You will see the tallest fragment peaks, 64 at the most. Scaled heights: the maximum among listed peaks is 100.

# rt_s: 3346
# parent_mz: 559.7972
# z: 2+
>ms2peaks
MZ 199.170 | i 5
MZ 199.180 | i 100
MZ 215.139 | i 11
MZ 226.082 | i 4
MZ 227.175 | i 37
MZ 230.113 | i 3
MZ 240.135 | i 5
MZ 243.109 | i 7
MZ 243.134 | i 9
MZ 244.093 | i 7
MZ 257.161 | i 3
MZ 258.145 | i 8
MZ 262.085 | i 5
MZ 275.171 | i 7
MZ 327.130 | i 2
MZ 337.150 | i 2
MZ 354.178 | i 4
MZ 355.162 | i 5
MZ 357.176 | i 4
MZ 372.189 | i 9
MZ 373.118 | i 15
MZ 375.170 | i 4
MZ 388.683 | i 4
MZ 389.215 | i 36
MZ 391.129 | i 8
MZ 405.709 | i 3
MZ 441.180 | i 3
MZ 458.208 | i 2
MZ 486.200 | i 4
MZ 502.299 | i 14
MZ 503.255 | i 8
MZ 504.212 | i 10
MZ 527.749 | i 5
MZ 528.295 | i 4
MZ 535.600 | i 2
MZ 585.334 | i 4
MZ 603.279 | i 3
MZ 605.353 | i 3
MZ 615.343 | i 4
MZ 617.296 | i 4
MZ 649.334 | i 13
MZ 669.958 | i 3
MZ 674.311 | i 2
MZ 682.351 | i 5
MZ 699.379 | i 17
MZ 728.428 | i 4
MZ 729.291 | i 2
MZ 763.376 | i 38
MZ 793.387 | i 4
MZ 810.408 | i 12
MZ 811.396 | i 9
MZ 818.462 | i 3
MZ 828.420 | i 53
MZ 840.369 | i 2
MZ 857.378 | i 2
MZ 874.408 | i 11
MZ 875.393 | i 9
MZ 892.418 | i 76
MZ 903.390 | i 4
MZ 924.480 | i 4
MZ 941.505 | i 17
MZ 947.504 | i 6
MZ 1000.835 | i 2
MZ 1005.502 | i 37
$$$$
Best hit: ILENM[+15.9949]INQK
Assignment confidence: 99%
Calculated monoisotopic mass: 1117.5801 Da
Error: -0.3 ppm
Share of listed intensity explained: 82%
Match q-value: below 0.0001
Protein's organism: Chlorobaculum tepidum
Annotation: 199.18 (a2); 892.42 (y7); 828.42 (y7-CH4SO); 763.38 (y6); 1005.50 (y8); 227.18 (b2); 389.22 (y3); 699.38 (y6-CH4SO); 941.51 (y8-CH4SO); 373.12 (int ENM[+15.9949]-H2O); 502.30 (y4); 649.33 (y5); 874.41 (y7-H2O); 215.14 (int LE-CO); 504.21 (int LENM[+15.9949]); 372.19 (y3-NH3); 243.13 (int LE); 875.39 (y7-NH3); 258.15 (y2-NH3); 391.13 (int ENM[+15.9949]); 503.26 (y8++); 243.11 (int NQ); 244.09 (int EN); 275.17 (y2); 262.09 (int NM[+15.9949]); 226.08 (int EN-H2O); 375.17 (int NM[+15.9949]I); 617.30 (b5); 585.33 (y5-CH4SO); 357.18 (int LEN); 257.16 (y2-H2O)

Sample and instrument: The sample was sourced from Chlorobaculum tepidum TLS. Sample details: material: whole cell lysate; time: 40 hours post incubation. Enzyme used for proteolysis: trypsin. These are HCD spectra.